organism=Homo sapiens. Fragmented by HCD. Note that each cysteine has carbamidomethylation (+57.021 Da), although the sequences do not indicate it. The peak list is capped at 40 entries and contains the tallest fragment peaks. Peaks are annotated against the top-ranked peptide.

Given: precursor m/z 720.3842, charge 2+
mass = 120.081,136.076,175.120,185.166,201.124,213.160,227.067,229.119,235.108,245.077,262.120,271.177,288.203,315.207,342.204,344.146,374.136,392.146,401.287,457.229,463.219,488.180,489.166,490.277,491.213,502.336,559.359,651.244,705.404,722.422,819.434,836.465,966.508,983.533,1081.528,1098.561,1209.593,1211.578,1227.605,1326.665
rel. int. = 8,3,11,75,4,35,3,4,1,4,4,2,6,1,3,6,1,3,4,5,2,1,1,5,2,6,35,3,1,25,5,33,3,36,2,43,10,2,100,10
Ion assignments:
- 120.081: immonium F
- 136.076: immonium Y
- 175.120: y1
- 185.166: a2
- 201.124: VE-CO internal
- 213.160: b2
- 227.067: ED-H2O internal
- 229.119: VE internal
- 245.077: ED internal
- 262.120: FN internal
- 271.177: y2-NH3
- 288.203: y2
- 342.204: b3
- 344.146: VED internal
- 374.136: EDF-H2O internal
- 392.146: EDF internal
- 401.287: y3
- 457.229: b4
- 491.213: VEDF internal
- 502.336: y4
- 559.359: y5
- 722.422: y6
- 819.434: y7-NH3
- 836.465: y7
- 966.508: y8-NH3
- 983.533: y8
- 1081.528: y9-NH3
- 1098.561: y9
- 1209.593: y10-H2O
- 1227.605: y10
- 1326.665: y11
Suggested sequence: IVEDFNYGTLLR [0.99]
Share of listed intensity explained: 97%
Organism: Homo sapiens
Precursor neutral mass: 1438.754 Da
Order taken from the database: none